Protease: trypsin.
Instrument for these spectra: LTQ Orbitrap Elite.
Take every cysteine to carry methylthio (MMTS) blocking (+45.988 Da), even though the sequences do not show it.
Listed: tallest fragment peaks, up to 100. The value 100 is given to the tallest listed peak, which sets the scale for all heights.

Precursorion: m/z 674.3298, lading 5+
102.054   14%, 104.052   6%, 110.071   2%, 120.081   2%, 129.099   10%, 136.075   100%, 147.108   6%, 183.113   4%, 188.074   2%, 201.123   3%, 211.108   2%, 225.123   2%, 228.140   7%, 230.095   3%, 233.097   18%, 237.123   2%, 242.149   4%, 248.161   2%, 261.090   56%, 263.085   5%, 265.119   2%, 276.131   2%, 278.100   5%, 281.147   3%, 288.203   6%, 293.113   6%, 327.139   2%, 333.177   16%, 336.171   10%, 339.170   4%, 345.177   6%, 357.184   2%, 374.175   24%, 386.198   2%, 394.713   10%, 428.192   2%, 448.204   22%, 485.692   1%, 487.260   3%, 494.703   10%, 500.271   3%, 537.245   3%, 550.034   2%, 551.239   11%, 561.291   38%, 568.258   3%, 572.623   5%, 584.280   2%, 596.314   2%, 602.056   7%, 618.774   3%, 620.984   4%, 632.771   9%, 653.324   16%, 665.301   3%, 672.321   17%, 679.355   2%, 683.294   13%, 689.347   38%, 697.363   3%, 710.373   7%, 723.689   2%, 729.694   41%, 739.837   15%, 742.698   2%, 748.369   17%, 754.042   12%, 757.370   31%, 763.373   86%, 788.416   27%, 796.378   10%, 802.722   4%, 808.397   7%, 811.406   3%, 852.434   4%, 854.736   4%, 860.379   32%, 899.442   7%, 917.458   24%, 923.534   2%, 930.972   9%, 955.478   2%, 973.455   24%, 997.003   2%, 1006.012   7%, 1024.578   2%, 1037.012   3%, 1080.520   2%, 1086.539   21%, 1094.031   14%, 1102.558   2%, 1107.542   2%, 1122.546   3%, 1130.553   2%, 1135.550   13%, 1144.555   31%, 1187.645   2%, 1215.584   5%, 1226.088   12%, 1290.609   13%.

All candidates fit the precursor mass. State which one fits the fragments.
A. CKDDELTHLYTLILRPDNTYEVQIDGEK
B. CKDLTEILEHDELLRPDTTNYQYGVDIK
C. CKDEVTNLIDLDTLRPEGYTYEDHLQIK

Candidate A. Matches (b and y ions) = 25 for A, 3 for B and 3 for C.

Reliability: almost certain, 99%
Annotated peaks: 333.177 = y3 | 448.204 = y4 | 561.291 = y5 | 281.147 = y5^2 | 689.347 = y6 | 345.177 = y6^2 | 788.416 = y7 | 394.713 = y7^2 | 917.458 = y8 | 1080.520 = y9 | 278.100 = b2 | 551.239 = b9^2 | 632.771 = b10^2 | 683.294 = b11^2 | 739.837 = b12^2 | 796.378 = b13^2 | 930.972 = b15^2 | 620.984 = b15^3 | 1037.012 = b17^2 | 1094.031 = b18^2 | 729.694 = b18^3 | 1144.555 = b19^2 | 763.373 = b19^3 | 1226.088 = b20^2 | 1290.609 = b21^2 | 672.321 = y6-17 | 336.171 = y6-18^2 | 386.198 = y7-17^2 | 899.442 = y8-18 | 485.692 = b8-18^2 | 1135.550 = b19-18^2 | 237.123 = int YT-28 | 242.149 = int QI | 265.119 = int YT | 293.113 = int YE | 102.054 = imm(E) | 110.071 = imm(H) | 136.075 = imm(Y)